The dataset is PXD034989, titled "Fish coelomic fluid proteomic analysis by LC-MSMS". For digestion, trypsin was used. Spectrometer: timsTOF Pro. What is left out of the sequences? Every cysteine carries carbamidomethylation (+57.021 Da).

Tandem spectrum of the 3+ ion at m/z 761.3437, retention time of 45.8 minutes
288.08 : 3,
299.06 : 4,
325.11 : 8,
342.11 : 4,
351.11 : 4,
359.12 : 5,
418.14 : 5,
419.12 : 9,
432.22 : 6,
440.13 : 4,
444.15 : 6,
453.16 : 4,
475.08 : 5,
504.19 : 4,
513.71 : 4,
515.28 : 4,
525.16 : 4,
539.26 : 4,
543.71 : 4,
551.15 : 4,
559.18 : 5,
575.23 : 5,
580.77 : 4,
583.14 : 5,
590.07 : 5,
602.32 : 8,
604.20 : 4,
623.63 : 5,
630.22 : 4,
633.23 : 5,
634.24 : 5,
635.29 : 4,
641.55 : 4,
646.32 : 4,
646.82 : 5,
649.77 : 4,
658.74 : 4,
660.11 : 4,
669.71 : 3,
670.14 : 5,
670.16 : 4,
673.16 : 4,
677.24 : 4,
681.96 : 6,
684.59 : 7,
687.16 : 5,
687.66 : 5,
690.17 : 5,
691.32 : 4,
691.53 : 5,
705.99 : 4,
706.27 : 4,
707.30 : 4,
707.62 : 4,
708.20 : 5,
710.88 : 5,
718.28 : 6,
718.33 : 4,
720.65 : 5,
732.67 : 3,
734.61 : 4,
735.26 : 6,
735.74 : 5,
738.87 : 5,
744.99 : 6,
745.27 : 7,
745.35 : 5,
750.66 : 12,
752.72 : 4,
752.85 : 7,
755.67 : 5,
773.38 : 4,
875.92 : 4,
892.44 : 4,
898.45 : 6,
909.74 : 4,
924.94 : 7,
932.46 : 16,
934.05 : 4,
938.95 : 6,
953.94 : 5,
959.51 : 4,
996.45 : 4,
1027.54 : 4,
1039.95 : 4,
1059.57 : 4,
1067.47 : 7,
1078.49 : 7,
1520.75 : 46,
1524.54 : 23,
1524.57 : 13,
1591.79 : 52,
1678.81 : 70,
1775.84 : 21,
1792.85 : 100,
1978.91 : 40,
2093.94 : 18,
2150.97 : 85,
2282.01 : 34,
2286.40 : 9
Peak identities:
y9(2+): 539.26
y11(2+): 646.32
y13: 1520.75
y14: 1591.79
y15: 1678.81
y16: 1792.85
y17(2+): 932.46
y18: 1978.91
y19: 2093.94
y20: 2150.97
b4: 419.12
b6: 604.20
y16-NH3: 1775.84
y20-NH3(2+): 1067.47
parent-NH3(3+): 755.67
parent: 2282.01
internal GDDA: 359.12
internal CEAG: 418.14
y11(2+)+i: 646.82
Candidate: MGDDANSATQTLSECEAGLRR (confidence 99%)
Modified residues: only the fixed ones
Bonds covered: 10 of 20
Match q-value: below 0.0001